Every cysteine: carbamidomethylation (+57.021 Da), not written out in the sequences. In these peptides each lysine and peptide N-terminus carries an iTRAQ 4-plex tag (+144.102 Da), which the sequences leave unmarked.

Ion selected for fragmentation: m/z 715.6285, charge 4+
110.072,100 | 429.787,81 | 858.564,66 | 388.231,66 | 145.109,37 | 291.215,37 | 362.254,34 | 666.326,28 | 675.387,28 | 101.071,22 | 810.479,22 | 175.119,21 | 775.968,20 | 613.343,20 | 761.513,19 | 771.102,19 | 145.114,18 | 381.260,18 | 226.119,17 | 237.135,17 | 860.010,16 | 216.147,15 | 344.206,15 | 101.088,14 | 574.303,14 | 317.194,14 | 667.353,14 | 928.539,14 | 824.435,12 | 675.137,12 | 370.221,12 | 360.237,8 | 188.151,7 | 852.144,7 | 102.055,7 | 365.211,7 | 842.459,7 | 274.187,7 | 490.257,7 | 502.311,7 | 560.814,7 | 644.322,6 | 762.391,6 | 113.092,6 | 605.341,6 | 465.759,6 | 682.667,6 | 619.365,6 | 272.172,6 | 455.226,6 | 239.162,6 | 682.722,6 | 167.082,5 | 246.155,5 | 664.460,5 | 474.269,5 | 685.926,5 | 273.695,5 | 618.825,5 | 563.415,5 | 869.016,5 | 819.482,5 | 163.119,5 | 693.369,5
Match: ATAPQTQHVS(ph)PM(ox)RQVEPPTKK, probability 98%
Theoretical neutral mass: 2858.4839 Da
Explained intensity: 61%
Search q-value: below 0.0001
Measured neutral mass: 2858.485 Da
Residues whose order the peaks leave open: P4-Q5, T6-H8, V9-M12, R13-E16
Assigned peaks:
110.072,100 immonium H | 429.787,81 y5^2 | 858.564,66 y5 | 388.231,66 b3 | 145.109,37 cleaved tag | 291.215,37 y1 | 362.254,34 n/a | 666.326,28 n/a | 675.387,28 n/a | 101.071,22 immonium Q | 810.479,22 n/a | 175.119,21 n/a | 775.968,20 n/a | 613.343,20 b5 | 761.513,19 y4 | 771.102,19 n/a | 145.114,18 n/a | 381.260,18 y4^2 | 226.119,17 PQ internal | 237.135,17 HV internal | 860.010,16 n/a | 216.147,15 b1 | 344.206,15 n/a | 101.088,14 n/a | 574.303,14 b10-H3PO4^2 | 317.194,14 b2 | 667.353,14 n/a | 928.539,14 n/a | 824.435,12 b7-H2O | 675.137,12 n/a | 370.221,12 b3-H2O | 360.237,8 a3 | 188.151,7 a1 | 852.144,7 n/a | 102.055,7 immonium E | 365.211,7 n/a | 842.459,7 n/a | 274.187,7 y1-NH3 | 490.257,7 b8^2 | 502.311,7 n/a | 560.814,7 n/a | 644.322,6 n/a | 762.391,6 n/a | 113.092,6 n/a | 605.341,6 n/a | 465.759,6 n/a | 682.667,6 n/a | 619.365,6 n/a | 272.172,6 n/a | 455.226,6 PQTQ internal | 239.162,6 n/a | 682.722,6 n/a | 167.082,5 n/a | 246.155,5 n/a | 664.460,5 y3 | 474.269,5 n/a | 685.926,5 y9^2 | 273.695,5 y2-NH3^2 | 618.825,5 y18^4 | 563.415,5 y2 | 869.016,5 n/a | 819.482,5 n/a | 163.119,5 n/a | 693.369,5 n/a

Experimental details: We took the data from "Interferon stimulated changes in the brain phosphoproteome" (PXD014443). Organism of origin: Mus musculus. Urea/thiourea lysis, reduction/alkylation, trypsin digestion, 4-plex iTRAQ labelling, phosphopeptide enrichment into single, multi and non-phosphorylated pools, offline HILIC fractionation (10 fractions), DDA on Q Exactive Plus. Cleavage enzyme: trypsin.